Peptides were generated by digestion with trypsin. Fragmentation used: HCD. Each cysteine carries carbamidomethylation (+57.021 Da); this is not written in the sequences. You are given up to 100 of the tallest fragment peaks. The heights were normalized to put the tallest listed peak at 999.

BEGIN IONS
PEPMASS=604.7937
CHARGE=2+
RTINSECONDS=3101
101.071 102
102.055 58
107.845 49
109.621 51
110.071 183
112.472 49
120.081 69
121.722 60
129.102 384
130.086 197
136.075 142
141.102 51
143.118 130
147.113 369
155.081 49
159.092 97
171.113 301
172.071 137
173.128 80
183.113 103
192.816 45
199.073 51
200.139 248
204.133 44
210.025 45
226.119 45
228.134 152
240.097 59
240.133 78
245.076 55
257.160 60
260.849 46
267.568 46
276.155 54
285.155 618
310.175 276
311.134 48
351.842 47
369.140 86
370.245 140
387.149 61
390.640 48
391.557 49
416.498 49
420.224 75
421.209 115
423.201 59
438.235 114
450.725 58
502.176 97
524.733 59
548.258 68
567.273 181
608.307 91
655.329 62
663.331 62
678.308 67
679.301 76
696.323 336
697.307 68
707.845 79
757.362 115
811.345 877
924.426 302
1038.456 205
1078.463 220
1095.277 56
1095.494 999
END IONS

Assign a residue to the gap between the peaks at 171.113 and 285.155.
gap=114.042; residue=asparagine (N); residue mass=114.043

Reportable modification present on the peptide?
No, none.

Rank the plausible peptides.
IGNLDEEQYK
Estimated probability: 99%

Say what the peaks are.
101.071 imm(Q), 102.055 imm(E), 129.102 y1-H2O, 130.086 y1-NH3, 136.075 imm(Y), 143.118 a2, 147.113 y1, 171.113 b2, 172.071 int(GN), 200.139 int(NL-CO), 228.134 int(NL), 245.076 int(DE), 257.160 a3, 285.155 b3, 310.175 y2, 369.140 int(EEQ-H2O), 387.149 int(EEQ), 420.224 y3-H2O, 421.209 y3-NH3, 438.235 y3, 502.176 int(DEEQ), 548.258 y9++, 567.273 y4, 678.308 y5-H2O, 679.301 y5-NH3, 696.323 y5, 811.345 y6, 924.426 y7, 1078.463 y9-NH3, 1095.494 y9

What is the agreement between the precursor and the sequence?
Calc. m/z 604.7933, error +0.6 ppm.

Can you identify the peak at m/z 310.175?
The annotation at m/z 310.175 is y2, which stands for the last 2 residues (YK), charge 1+.